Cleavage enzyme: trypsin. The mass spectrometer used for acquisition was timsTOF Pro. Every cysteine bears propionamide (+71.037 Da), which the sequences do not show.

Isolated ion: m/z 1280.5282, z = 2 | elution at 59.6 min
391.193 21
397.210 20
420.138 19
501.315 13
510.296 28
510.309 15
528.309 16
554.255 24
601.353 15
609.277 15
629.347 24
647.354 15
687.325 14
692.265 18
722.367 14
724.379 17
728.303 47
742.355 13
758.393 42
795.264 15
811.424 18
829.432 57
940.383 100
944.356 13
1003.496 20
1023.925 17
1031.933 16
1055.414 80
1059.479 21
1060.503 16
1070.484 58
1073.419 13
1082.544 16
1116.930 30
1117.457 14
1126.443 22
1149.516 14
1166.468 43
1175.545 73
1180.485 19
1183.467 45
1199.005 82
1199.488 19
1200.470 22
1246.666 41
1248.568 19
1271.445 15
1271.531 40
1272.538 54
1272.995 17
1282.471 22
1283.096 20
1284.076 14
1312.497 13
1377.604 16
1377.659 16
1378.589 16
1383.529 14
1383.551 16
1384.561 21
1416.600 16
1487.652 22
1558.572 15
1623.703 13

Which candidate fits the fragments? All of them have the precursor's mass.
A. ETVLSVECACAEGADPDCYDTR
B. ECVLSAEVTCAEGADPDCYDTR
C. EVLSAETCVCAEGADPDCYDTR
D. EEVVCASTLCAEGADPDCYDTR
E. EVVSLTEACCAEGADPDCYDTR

E: EVVSLTEACCAEGADPDCYDTR.

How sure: confident, 99%
Matched peaks: {"y7": 940.383, "y8": 1055.414, "b8": 829.432, "y5": 728.303, "y10": 1183.467, "y20^2+": 1166.468, "b7": 758.393, "precursor-18^2+": 1271.531, "y19^2+": 1116.930, "b5-18": 510.296, "b6": 629.347, "y4": 554.255, "y9": 1126.443, "b14-18": 1487.652, "y3": 391.193, "y12 isotope": 1384.561, "b9": 1003.496, "b4-18": 397.210, "internal ACC": 420.138, "b11": 1248.568, "y12^2+": 692.265, "b8-18": 811.424, "y12": 1383.551, "b5": 528.309, "b13-18": 1416.600, "b12": 1377.604, "a6": 601.353, "y11": 1312.497, "y18^2+": 1073.419}